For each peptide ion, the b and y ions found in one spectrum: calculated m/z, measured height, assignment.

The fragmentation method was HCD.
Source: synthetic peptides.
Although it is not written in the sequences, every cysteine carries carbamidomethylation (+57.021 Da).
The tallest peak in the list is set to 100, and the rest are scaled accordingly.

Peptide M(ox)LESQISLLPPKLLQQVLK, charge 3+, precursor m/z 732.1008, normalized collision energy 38
147.113, 24 = y1
260.197, 19 = y2
261.127, 39 = b2
390.169, 26 = b3
477.201, 5 = b4
533.853, 10 = y9^2
582.379, 66 = y10^2
615.382, 7 = y5
718.344, 5 = b6
728.466, 11 = y6
795.521, 4 = y14^2
841.551, 10 = y7
1066.698, 26 = y9
1163.751, 100 = y10
1276.835, 6 = y11
1476.951, 9 = y13

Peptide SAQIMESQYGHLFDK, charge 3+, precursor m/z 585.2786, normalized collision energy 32
147.113, 39 = y1
159.076, 77 = b2
262.140, 34 = y2
287.135, 74 = b3
330.179, 3 = y5^2
358.690, 3 = y6^2
400.219, 17 = b4
409.208, 46 = y3
440.222, 9 = y7^2
504.251, 4 = y8^2
522.292, 29 = y4
531.260, 4 = b5
547.767, 55 = y9^2
612.288, 45 = y10^2
659.351, 19 = y5
660.302, 8 = b6
677.808, 100 = y11^2
716.373, 62 = y6
734.350, 47 = y12^2
798.380, 5 = y13^2
879.436, 62 = y7
1007.495, 9 = y8
1094.526, 69 = y9
1223.569, 40 = y10
1354.610, 26 = y11

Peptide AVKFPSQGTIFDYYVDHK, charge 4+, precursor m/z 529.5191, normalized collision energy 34
147.113, 43 = y1
171.113, 53 = b2
284.172, 100 = y2
299.208, 16 = b3
331.169, 5 = y5^2
399.199, 67 = y3
412.701, 20 = y6^2
446.276, 80 = b4
453.219, 9 = y11^3
458.748, 7 = b9^2
470.214, 7 = y7^2
498.267, 76 = y4
543.748, 29 = y8^2
600.290, 13 = y9^2
630.361, 19 = b6
661.330, 99 = y5
679.325, 14 = y11^2
758.420, 9 = b7
824.394, 81 = y6
835.396, 17 = y14^2
939.421, 81 = y7
1086.489, 84 = y8
1199.573, 11 = y9

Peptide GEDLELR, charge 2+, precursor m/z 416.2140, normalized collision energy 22
175.119, 4 = y1
187.071, 35 = b2
265.668, 1 = y4^2
288.203, 13 = y2
302.098, 15 = b3
323.182, 2 = y5^2
387.703, 1 = y6^2
415.182, 2 = b4
417.246, 24 = y3
530.330, 20 = y4
544.225, 1 = b5
645.357, 100 = y5
657.309, 1 = b6

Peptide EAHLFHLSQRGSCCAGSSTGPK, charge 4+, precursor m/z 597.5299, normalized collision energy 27
244.166, 9 = y2
301.187, 12 = y3
368.182, 16 = b6^2
489.267, 18 = y5
561.921, 24 = b14^3
633.320, 100 = y7
646.297, 25 = y18^3
683.991, 42 = y19^3
704.357, 40 = y8
726.820, 20 = y14^2
729.678, 30 = y20^3
735.357, 20 = b6
753.357, 12 = y21^3
770.336, 82 = y15^2
826.878, 51 = y16^2
842.378, 11 = b14^2
968.941, 11 = y18^2

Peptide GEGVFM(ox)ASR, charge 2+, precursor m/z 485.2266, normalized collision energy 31
175.119, 5 = y1
187.071, 36 = b2
244.093, 36 = b3
262.151, 7 = y2
314.150, 20 = y5^2
333.188, 19 = y3
343.161, 5 = b4
363.684, 2 = y6^2
392.195, 2 = y7^2
480.223, 27 = y4
627.292, 100 = y5
726.360, 8 = y6
783.382, 49 = y7

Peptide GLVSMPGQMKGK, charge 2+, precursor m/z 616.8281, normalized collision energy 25
147.113, 14 = y1
171.113, 16 = b2
204.134, 9 = y2
270.181, 11 = b3
332.229, 2 = y3
357.213, 10 = b4
373.205, 6 = y7^2
438.725, 3 = y8^2
463.270, 3 = y4
482.241, 16 = y9^2
488.254, 4 = b5
531.775, 23 = y10^2
648.350, 3 = y6
745.403, 100 = y7
876.443, 12 = y8
963.475, 40 = y9
1029.522, 2 = b10
1062.543, 8 = y10

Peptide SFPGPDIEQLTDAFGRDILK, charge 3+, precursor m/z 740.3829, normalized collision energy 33
147.113, 39 = y1
235.108, 26 = b2
260.197, 23 = y2
373.281, 15 = y3
424.753, 2 = y7^2
460.272, 24 = y8^2
488.308, 3 = y4
517.785, 3 = y9^2
568.309, 9 = y10^2
624.851, 9 = y11^2
688.880, 18 = y12^2
701.430, 18 = y6
753.402, 38 = y13^2
809.944, 44 = y14^2
848.499, 22 = y7
867.457, 23 = y15^2
915.983, 59 = y16^2
919.536, 37 = y8
944.494, 97 = y17^2
993.021, 100 = y18^2
1034.563, 22 = y9
1135.611, 34 = y10
1248.695, 16 = y11
1376.753, 8 = y12
1505.796, 7 = y13

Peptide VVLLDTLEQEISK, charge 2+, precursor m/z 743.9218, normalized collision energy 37
147.113, 9 = y1
199.144, 100 = b2
234.145, 19 = y2
312.228, 32 = b3
347.229, 10 = y3
423.732, 2 = y7^2
476.271, 10 = y4
604.330, 13 = y5
733.373, 19 = y6
846.457, 11 = y7
947.504, 19 = y8
1062.531, 28 = y9
1175.615, 18 = y10
1288.699, 11 = y11

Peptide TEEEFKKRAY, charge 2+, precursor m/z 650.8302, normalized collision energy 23
231.098, 9 = b2
409.219, 20 = y3
471.264, 13 = y7^2
489.183, 11 = b4
524.775, 27 = b8^2
535.785, 100 = y8^2
537.314, 30 = y4
560.293, 33 = b9^2
600.306, 7 = y9^2
665.409, 11 = y5
812.478, 30 = y6
892.441, 13 = b7
941.520, 16 = y7
1070.563, 11 = y8

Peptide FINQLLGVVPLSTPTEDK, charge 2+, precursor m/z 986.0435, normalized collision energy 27
147.113, 1 = y1
261.160, 10 = b2
262.140, 3 = y2
375.203, 10 = b3
391.182, 1 = y3
492.230, 2 = y4
503.261, 29 = b4
589.283, 43 = y5
616.345, 39 = b5
678.374, 1 = y13^2
690.330, 12 = y6
729.429, 16 = b6
777.362, 12 = y7
786.451, 7 = b7
798.946, 1 = y15^2
855.967, 1 = y16^2
885.519, 17 = b8
890.447, 2 = y8
984.588, 11 = b9
987.499, 100 = y9
1081.641, 1 = b10
1086.568, 53 = y10
1185.636, 11 = y11
1194.724, 1 = b11
1242.658, 69 = y12
1281.757, 1 = b12
1355.742, 38 = y13
1382.804, 1 = b13
1468.826, 8 = y14
1596.884, 1 = y15
1710.927, 1 = y16

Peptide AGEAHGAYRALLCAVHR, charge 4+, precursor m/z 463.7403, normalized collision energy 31
129.066, 18 = b2
156.593, 9 = y2^2
175.119, 34 = y1
206.127, 7 = y3^2
241.645, 4 = y4^2
258.108, 16 = b3
312.178, 64 = y2
321.661, 7 = y5^2
329.146, 3 = b4
366.521, 6 = b11^3
378.203, 4 = y6^2
411.246, 35 = y3
457.217, 5 = b9^2
462.919, 11 = y12^3
466.204, 8 = b5
470.263, 4 = y8^2
482.283, 40 = y4
492.736, 7 = b10^2
508.605, 99 = y13^3
514.261, 10 = b15^3
532.284, 44 = y14^3
549.278, 43 = b11^2
575.298, 20 = y15^3
594.306, 100 = y16^3
605.820, 46 = b12^2
629.846, 12 = y10^2
642.314, 24 = y5
665.364, 10 = y11^2
685.835, 27 = b13^2
693.875, 82 = y12^2
721.354, 11 = b14^2
762.404, 12 = y13^2
797.923, 6 = y14^2